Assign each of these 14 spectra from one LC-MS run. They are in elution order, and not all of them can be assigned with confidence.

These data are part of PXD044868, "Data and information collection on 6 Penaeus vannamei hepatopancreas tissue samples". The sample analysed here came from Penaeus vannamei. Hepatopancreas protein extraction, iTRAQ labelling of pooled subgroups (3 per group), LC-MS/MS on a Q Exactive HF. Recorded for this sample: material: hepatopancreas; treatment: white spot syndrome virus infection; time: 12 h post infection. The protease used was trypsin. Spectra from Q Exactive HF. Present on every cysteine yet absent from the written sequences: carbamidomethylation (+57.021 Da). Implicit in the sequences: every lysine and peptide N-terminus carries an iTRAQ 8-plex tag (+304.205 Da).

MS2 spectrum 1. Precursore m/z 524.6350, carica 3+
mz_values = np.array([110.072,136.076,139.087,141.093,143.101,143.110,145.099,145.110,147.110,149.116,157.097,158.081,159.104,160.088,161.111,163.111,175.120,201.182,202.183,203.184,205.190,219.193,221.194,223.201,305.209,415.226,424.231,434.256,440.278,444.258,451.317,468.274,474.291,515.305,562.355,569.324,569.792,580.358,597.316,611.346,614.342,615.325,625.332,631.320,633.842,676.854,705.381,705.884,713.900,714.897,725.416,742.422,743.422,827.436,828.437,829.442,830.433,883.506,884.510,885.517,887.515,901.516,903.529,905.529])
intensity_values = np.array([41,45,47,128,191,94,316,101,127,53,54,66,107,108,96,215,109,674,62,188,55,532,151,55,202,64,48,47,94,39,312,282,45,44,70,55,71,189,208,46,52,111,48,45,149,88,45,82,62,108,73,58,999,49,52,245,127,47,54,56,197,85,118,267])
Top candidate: EREQLCK at M+1 (0.60)
Neutral mass: 1570.883 Da (M+1 peak)
Peaks accounted for:
- y1, 451.317
- y2, 611.346
- y6^2, 569.324
- b1, 434.256
- b4^2, 424.231
- b4-18, 829.442
- b4-17, 830.433
- b4-18^2, 415.226
- a2, 562.355
- intact tag, 305.209

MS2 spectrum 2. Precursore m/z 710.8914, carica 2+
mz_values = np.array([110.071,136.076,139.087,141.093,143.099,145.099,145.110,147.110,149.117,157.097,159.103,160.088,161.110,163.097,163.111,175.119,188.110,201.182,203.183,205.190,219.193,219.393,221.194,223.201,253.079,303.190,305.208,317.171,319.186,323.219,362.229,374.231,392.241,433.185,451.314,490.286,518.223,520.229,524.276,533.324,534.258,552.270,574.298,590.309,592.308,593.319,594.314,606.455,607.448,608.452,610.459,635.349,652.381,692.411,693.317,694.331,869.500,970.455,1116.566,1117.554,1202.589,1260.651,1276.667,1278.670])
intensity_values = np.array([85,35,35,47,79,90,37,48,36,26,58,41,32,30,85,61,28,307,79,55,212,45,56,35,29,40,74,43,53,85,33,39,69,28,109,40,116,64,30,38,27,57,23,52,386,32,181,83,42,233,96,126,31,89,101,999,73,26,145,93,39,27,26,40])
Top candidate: not identified
Neutral mass: 1419.768 Da

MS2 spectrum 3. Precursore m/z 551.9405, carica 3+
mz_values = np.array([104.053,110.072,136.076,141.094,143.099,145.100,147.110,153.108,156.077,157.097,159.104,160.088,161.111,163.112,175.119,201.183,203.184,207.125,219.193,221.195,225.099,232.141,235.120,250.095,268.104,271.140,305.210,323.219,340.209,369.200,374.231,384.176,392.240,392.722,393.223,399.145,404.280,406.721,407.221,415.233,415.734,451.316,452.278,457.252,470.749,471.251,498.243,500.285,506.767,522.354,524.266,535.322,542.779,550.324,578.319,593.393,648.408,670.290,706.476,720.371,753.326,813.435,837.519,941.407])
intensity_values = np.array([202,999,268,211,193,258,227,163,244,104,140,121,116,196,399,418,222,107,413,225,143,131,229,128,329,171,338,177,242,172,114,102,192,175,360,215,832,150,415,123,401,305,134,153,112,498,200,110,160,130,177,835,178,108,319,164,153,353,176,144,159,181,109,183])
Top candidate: VMISTM[+15.9949]GDEHGR at M+1 (0.99)
Chemical formula: C60[13C]7H113N20[15N]O23S2 | Calculated monoisotopic mass: 1651.7965 Da | Intensity explained: 30% | Neutral mass: 1652.800 Da (M+1 peak)
Peaks accounted for:
- y1, 175.119
- y2, 232.141
- y3, 369.200
- y4, 498.243
- y6, 670.290
- b1, 404.280
- b2, 535.322
- b3, 648.408
- y7-64, 753.326
- y9-64, 941.407
- imm(M), 104.053
- imm(H), 110.072

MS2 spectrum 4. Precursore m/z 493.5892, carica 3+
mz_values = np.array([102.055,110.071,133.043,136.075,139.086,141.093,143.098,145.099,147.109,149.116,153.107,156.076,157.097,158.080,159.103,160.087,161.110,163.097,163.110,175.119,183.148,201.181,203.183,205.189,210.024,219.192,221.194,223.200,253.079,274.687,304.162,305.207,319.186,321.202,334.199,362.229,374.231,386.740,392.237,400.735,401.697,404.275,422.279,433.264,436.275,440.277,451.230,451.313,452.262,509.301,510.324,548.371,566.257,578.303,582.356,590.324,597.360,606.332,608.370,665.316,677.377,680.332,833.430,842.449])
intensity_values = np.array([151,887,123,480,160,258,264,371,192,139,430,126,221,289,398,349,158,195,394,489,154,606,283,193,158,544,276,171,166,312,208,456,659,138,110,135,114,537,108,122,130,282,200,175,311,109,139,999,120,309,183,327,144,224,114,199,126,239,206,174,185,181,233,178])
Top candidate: SEGVHVDFER (0.95)
Chemical formula: C57[13C]7H99N18[15N]O21 | Calculated monoisotopic mass: 1477.7468 Da | Intensity explained: 15% | Taxon: Penaeus vannamei | Neutral mass: 1477.746 Da
Peaks accounted for:
- y1, 175.119
- y2, 304.162
- y3, 451.230
- y4, 566.257
- y6^2, 401.697
- b3, 578.303
- b4, 677.377
- imm(E), 102.055
- imm(H), 110.071

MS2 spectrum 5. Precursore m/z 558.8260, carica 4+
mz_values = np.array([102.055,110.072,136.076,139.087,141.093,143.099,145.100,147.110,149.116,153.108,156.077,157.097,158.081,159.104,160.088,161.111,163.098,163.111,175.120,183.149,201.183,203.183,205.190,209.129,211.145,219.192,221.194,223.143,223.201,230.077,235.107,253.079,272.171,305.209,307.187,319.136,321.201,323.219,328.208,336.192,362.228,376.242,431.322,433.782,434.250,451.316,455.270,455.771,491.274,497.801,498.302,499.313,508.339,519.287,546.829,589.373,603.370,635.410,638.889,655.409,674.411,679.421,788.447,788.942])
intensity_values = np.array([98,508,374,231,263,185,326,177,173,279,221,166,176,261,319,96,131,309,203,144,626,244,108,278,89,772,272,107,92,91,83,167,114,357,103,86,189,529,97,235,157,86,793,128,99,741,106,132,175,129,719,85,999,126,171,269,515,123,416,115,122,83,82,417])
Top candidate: EKEPIAAGGDFGK at M+1 (0.99)
Chemical formula: C79[13C]21H163N24[15N]3O29 | Calculated monoisotopic mass: 2230.2726 Da | Intensity explained: 29% | Taxon: Penaeus vannamei | Neutral mass: 2231.275 Da (M+1 peak)
Peaks accounted for:
- y1, 451.316
- y2, 508.339
- y3, 655.409
- y3^2, 328.208
- b1, 434.250
- b2^2, 433.782
- b3^2, 498.302
- b4^2, 546.829
- b5^2, 603.370
- b6^2, 638.889
- b7^2, 674.411
- b10^2, 788.942
- int. GGD, 230.077
- imm(E), 102.055

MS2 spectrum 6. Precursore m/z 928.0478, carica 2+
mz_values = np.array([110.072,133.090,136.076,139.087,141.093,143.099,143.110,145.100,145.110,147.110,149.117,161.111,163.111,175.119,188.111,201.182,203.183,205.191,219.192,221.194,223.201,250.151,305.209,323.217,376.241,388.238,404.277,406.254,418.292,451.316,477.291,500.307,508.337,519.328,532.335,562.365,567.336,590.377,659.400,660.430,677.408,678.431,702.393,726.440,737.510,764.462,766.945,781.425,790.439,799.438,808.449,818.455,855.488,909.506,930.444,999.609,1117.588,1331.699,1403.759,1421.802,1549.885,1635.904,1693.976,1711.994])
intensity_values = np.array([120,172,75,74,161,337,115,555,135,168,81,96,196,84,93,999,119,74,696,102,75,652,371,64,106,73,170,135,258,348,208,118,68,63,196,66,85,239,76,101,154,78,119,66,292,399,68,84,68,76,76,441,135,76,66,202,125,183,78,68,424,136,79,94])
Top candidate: no reliable match
Neutral mass: 1854.081 Da

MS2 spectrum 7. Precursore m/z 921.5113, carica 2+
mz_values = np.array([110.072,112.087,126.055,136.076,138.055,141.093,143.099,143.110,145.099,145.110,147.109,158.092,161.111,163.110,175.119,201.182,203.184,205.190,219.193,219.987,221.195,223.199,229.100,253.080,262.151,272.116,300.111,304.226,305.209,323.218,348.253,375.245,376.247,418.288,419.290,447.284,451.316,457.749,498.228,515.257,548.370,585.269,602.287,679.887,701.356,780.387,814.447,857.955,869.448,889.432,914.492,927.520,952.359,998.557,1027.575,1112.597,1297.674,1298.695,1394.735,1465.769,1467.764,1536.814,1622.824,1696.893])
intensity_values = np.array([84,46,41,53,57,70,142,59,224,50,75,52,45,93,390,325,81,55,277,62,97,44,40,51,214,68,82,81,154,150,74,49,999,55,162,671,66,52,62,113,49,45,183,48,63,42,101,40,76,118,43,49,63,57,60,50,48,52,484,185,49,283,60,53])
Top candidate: AAPGQNAILVSPQDR at M+1 (0.99)
Chemical formula: C72[13C]7H133N24[15N]O25 | Calculated monoisotopic mass: 1840.0110 Da | Intensity explained: 52% | Neutral mass: 1841.008 Da (M+1 peak)
Peaks accounted for:
- y1, 175.119
- y4, 515.257
- y5, 602.287
- y6, 701.356
- y7, 814.447
- y8, 927.520
- y9, 998.557
- y10, 1112.597
- y12, 1297.674
- y13, 1394.735
- y14, 1465.769
- b1, 376.247
- b2, 447.284
- b7, 914.492
- b8, 1027.575
- y1-17, 158.092
- y4-17, 498.228
- y5-17, 585.269
- a1, 348.253
- a2, 419.290
- imm(R-17), 112.087
- intact tag, 305.209

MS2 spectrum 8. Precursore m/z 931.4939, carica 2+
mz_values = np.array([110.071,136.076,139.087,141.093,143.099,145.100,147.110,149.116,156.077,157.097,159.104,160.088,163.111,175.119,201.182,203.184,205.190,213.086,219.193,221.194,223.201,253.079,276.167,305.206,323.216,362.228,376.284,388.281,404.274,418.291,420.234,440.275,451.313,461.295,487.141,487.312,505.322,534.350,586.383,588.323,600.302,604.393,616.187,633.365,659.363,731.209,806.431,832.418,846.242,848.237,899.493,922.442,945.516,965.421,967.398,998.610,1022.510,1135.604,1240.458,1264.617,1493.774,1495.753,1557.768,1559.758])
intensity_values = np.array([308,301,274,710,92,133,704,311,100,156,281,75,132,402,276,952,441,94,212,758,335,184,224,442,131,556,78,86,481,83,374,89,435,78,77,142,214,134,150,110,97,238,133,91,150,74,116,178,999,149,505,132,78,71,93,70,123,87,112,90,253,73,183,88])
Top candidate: GPEAFSEIEM[+15.9949]K (0.85)
Chemical formula: C68[13C]14H132N18[15N]2O26S | Calculated monoisotopic mass: 1860.9753 Da | Intensity explained: 15% | Neutral mass: 1860.973 Da
Peaks accounted for:
- y1, 451.313
- b1, 362.228
- b3, 588.323
- b4, 659.363
- b5, 806.431
- b7, 1022.510
- b8, 1135.604
- b9, 1264.617
- y2-64, 534.350
- precursor-64^2, 899.493

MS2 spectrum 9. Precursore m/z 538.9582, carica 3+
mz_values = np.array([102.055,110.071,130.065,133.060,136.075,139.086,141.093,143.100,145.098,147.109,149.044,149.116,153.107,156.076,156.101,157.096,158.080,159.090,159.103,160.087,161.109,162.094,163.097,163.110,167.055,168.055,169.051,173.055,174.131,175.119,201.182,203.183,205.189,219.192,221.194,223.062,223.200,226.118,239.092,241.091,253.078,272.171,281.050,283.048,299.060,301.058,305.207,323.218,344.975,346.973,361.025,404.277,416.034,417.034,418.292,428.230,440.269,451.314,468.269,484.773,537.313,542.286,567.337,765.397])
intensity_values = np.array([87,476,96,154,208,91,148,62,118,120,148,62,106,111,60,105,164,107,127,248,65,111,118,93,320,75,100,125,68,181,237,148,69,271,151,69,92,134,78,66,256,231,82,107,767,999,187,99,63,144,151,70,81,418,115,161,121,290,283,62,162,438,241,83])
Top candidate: YVPWNLHEPR (0.35)
Neutral mass: 1613.853 Da
Peaks accounted for:
- y1, 175.119
- y2, 272.171
- y6, 765.397
- b1, 468.269
- b2, 567.337
- imm(E), 102.055
- imm(H), 110.071
- imm(Y), 136.075
- imm(W), 159.090

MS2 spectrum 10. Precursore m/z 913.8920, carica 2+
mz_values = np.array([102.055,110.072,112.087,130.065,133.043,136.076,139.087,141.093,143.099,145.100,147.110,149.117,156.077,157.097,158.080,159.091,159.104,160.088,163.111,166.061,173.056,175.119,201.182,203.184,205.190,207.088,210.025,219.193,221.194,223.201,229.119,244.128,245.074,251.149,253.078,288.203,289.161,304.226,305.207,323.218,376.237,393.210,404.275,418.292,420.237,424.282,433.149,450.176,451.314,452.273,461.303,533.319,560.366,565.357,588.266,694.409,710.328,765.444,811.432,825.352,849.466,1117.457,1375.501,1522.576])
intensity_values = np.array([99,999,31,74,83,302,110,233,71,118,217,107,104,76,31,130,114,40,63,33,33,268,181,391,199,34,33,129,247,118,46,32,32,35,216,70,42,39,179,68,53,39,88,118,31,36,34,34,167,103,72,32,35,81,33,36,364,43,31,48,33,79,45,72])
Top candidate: FCECTN[+0.9840]FLCDR (0.65)
Neutral mass: 1825.769 Da
Peaks accounted for:
- y1, 175.119
- y3, 450.176
- y5, 710.328
- y6, 825.352
- y10, 1375.501
- b1, 452.273
- b6, 1117.457
- y3-17, 433.149
- a1, 424.282
- imm(E), 102.055
- imm(R-17), 112.087
- imm(C(cam)), 133.043

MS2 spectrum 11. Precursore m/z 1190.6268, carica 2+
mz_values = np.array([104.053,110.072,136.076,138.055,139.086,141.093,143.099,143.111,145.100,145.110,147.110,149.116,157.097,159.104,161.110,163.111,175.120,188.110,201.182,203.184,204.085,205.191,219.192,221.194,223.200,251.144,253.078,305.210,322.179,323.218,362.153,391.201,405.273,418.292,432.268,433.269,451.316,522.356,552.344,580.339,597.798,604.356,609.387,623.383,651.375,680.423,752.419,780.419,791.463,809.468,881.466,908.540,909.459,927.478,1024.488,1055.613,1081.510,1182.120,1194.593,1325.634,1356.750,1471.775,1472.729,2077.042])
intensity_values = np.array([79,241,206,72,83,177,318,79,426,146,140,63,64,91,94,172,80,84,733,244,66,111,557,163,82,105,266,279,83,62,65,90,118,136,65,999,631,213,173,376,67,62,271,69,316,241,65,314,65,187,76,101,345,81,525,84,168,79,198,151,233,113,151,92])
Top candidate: QFAEEN[+0.9840]GLMFVEASAK (0.99)
Chemical formula: C92[13C]14H166N24[15N]2O33S | Calculated monoisotopic mass: 2379.2242 Da | Intensity explained: 52% | Taxon: Penaeus vannamei | Neutral mass: 2379.239 Da
Peaks accounted for:
- y1, 451.316
- y2, 522.356
- y3, 609.387
- y4, 680.423
- y5, 809.468
- y6, 908.540
- y7, 1055.613
- y10, 1356.750
- y11, 1471.775
- b1, 433.269
- b2, 580.339
- b3, 651.375
- b4, 780.419
- b5, 909.459
- b6, 1024.488
- b7, 1081.510
- b8, 1194.593
- b9, 1325.634
- y5-18, 791.463
- a1, 405.273
- a2, 552.344
- a3, 623.383
- a4, 752.419
- a5, 881.466
- imm(M), 104.053
- intact tag, 305.210

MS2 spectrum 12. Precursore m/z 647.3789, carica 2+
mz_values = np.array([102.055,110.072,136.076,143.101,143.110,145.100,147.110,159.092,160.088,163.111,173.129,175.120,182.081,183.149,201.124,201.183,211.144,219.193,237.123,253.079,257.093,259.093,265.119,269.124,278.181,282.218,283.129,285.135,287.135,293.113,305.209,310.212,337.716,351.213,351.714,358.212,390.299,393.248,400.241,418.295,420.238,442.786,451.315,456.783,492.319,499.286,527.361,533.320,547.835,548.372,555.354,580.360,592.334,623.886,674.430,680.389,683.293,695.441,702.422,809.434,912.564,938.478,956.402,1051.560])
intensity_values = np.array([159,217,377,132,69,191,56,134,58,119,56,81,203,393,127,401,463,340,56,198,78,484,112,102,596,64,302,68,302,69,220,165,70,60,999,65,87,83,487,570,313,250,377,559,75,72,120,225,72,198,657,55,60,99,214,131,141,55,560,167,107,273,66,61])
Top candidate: IHFPLVTY (0.99)
Chemical formula: C57[13C]7H96N13[15N]O14 | Calculated monoisotopic mass: 1292.7436 Da | Intensity explained: 38% | Neutral mass: 1292.743 Da
Peaks accounted for:
- y1, 182.081
- y2, 283.129
- y5, 592.334
- b1, 418.295
- b2, 555.354
- b3, 702.422
- b4^2, 400.241
- b5, 912.564
- b5^2, 456.783
- y2-18, 265.119
- b7-18^2, 547.835
- a1, 390.299
- a2, 527.361
- a3, 674.430
- int. PLV, 310.212
- int. FPL, 358.212
- imm(H), 110.072
- imm(Y), 136.076
- intact tag, 305.209

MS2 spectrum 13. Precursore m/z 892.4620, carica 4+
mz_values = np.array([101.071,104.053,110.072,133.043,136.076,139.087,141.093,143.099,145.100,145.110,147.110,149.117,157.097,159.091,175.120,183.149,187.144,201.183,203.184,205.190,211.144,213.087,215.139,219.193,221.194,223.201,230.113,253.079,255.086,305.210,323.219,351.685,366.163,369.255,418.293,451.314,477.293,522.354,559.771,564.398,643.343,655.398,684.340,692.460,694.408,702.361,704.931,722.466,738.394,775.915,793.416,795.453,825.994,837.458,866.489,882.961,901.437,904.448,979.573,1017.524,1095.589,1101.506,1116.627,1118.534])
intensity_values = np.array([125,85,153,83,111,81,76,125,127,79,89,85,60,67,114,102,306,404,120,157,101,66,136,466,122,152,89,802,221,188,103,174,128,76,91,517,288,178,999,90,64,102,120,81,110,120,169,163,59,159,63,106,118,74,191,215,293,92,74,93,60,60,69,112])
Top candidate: KTDFSTFDVDPIMNLDPFGDQENRR at M+1 (0.80)
Neutral mass: 3565.819 Da (M+1 peak)
Peaks accounted for:
- y1, 175.120
- y5, 702.361
- y5^2, 351.685
- y9, 1118.534
- y9^2, 559.771
- y15^2, 901.437
- b1^2, 369.255
- b3^2, 477.293
- b8^2, 775.915
- b10^2, 882.961
- y9-17, 1101.506
- int. PIMNLD, 684.340
- imm(Q), 101.071
- imm(M), 104.053
- intact tag, 305.210

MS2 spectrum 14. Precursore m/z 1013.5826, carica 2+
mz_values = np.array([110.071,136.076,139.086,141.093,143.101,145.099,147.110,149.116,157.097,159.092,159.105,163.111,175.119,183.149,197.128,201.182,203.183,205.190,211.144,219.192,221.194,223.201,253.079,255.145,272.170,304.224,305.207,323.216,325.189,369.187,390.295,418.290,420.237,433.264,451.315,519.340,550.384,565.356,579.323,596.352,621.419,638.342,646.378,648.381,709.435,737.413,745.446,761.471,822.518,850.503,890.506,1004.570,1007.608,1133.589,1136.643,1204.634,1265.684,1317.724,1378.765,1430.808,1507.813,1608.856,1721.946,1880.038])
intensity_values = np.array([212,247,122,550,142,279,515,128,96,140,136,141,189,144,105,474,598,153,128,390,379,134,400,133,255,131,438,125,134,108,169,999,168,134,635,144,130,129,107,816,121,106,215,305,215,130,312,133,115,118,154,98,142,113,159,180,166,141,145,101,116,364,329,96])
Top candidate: LTELEENAIIPLNPR (0.99)
Chemical formula: C83[13C]7H152N23[15N]O28 | Calculated monoisotopic mass: 2025.1413 Da | Intensity explained: 39% | Taxon: Penaeus vannamei | Neutral mass: 2025.151 Da
Peaks accounted for:
- y1, 175.119
- y2, 272.170
- y5, 596.352
- y6, 709.435
- y7, 822.518
- y9, 1007.608
- y10, 1136.643
- y11, 1265.684
- y12, 1378.765
- y13, 1507.813
- y14, 1608.856
- b1, 418.290
- b2, 519.340
- b3, 648.381
- b4, 761.471
- b5, 890.506
- b7, 1133.589
- b8, 1204.634
- b9, 1317.724
- b10, 1430.808
- y2-17, 255.145
- y3-17, 369.187
- y5-17, 579.323
- a1, 390.295
- precursor-18^2, 1004.570
- int. PLN, 325.189